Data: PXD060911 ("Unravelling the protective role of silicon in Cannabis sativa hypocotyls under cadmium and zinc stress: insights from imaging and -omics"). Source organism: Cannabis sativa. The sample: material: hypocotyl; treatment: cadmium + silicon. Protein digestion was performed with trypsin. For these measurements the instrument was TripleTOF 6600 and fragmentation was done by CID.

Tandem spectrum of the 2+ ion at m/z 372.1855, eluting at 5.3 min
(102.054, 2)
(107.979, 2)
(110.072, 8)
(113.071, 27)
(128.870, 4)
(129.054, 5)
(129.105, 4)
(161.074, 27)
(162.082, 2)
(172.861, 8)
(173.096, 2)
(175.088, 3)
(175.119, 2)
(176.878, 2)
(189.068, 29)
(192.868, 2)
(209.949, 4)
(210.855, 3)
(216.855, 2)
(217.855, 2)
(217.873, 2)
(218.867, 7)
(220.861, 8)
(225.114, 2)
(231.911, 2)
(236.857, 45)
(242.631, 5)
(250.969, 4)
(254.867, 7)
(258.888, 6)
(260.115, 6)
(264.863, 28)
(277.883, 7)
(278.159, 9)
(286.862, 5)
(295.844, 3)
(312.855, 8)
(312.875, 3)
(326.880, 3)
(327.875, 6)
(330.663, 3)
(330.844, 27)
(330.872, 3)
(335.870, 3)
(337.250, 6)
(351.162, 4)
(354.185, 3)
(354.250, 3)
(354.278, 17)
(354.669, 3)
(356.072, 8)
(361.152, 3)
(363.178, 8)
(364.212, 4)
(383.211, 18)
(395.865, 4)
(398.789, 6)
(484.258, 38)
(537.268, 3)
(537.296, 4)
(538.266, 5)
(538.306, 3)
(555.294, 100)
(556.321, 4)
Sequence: GMATHAR
Match confidence: good
Not ruled out: none
Intensity explained: 42%; Bond coverage: 4 of 6; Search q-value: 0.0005; Measured neutral mass: 742.356 Da; Order taken from the database: G1-M2, H5-A6
Peak assignments:
imm(H): 110.072
a2: 161.074
y1: 175.119
b2: 189.068
y4²⁺: 242.631
b4: 361.152
parent-H2O²⁺: 363.178
y3: 383.211
y4: 484.258
y5-NH3: 538.266
y5: 555.294